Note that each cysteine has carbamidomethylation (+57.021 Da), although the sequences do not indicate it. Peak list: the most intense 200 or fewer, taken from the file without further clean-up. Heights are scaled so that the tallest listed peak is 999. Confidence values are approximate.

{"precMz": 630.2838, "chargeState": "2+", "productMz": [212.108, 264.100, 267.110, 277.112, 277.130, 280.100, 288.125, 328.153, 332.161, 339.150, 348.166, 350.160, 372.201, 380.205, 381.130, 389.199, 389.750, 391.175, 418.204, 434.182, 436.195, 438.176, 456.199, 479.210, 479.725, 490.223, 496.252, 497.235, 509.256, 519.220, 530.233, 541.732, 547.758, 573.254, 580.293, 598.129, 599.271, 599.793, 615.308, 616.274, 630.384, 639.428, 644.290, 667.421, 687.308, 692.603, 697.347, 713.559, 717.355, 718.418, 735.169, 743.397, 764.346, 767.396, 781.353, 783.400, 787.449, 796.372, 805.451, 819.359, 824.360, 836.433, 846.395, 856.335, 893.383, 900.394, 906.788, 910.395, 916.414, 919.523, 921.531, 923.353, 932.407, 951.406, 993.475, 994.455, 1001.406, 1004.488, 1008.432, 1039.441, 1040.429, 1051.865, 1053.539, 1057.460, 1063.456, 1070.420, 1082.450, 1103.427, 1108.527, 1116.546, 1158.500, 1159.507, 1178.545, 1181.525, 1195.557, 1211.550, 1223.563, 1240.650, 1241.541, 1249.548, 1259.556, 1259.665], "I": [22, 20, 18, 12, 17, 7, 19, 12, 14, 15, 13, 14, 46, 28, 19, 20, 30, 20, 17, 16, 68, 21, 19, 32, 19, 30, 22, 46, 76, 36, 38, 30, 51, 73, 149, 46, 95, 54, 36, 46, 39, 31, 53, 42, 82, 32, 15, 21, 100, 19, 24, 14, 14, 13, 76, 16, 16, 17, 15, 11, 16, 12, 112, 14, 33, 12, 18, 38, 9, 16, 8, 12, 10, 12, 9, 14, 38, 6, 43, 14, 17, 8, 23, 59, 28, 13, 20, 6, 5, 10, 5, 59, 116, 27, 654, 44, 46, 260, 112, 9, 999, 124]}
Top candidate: TTFEHAHNM(ox)R
Certainty: 0.85
Calculated mass: 1258.5513 Da
Mass error: +1.4 ppm
Intensity explained: 41%
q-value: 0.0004
Protein match: Elongation factor 2 (Eef2, P58252)
Position in protein: 486-495
Precursor neutral mass: 1258.553 Da
Interpreted peaks:
ion	m/z
y3	436.195
y4	573.254
y5	644.290
y6	781.353
y6++	391.175
y7	910.395
y8	1057.460
y9	1158.500
b4	479.210
b5	616.274
b6	687.308
b7	824.360
y4-CH4SO	509.256
y5-CH4SO	580.293
y6-CH4SO	717.355
y7-CH4SO	846.395
y7-NH3	893.383
y8-H2O	1039.441
y8-NH3	1040.429
b3-H2O	332.161
a7	796.372
parent	1259.556

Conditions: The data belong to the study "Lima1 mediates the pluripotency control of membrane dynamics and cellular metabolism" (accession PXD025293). The biological source of the sample is Mus musculus. The sample: treatment: proximity-dependent biotinylation of Lima1 interactors; extract: anti-biotin antibody enrichment of biotinylated peptides. The proteins were cleaved with trypsin. Spectra from timsTOF Pro. Peaks come from MaxQuant's processed lists, in which most multiply charged fragments are given as 1+.